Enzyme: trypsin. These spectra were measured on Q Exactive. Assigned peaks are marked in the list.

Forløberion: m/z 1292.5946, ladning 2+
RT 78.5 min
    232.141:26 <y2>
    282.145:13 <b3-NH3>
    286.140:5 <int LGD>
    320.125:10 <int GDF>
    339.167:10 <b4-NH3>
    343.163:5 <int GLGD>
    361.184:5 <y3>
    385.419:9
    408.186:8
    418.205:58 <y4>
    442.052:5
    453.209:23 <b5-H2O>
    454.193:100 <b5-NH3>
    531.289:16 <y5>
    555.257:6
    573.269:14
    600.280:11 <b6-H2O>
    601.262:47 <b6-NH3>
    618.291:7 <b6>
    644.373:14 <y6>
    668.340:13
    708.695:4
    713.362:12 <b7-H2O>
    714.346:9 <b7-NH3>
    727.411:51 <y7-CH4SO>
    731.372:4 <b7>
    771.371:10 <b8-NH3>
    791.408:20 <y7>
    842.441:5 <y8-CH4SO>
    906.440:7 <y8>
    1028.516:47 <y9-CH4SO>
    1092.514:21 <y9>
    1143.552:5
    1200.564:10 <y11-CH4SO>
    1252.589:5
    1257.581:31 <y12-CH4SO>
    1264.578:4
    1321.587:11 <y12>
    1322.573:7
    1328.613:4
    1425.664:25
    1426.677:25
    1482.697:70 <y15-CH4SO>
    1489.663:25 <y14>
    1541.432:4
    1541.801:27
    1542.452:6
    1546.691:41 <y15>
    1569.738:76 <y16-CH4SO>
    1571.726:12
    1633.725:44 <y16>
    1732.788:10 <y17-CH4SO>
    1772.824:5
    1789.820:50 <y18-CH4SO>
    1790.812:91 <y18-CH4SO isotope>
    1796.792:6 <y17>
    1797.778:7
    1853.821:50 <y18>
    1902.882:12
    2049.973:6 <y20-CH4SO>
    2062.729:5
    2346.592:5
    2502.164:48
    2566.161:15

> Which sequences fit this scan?
QGLGDFIGYSGPAGGDWDM[+15.9949]LIGEGR, probability 0.99